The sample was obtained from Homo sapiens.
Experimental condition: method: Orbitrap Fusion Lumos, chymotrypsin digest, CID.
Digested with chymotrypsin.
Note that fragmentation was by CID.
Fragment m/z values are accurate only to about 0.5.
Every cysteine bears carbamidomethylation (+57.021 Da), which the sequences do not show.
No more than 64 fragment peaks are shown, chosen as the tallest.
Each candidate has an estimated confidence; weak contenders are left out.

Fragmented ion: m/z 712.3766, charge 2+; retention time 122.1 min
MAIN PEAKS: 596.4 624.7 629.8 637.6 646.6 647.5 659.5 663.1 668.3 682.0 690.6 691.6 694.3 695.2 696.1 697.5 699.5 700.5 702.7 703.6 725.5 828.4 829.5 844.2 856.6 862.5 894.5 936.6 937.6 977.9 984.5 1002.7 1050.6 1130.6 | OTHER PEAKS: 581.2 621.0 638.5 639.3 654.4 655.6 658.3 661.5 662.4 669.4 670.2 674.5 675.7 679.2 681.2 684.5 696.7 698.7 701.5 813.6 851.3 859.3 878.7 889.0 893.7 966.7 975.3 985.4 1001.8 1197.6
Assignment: LLAAAGVEFEEKF
How sure: near certain, 98%
Theoretical neutral mass: 1422.7395 Da | Precursor error: -0.6 ppm | Intensity explained: 17% | Cleavages seen: 5 of 12 | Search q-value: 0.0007 | Stretches of unproven order: G6-V7, F9-E11, K12-F13
Peak labels: b7+ (596.4); y5+ (699.5); prec-H2O++ (703.6); b8+ (725.5); y6+ (828.4); y8+ (984.5); y8+ M+1 (985.4); b11+ (1130.6); y11+ (1197.6)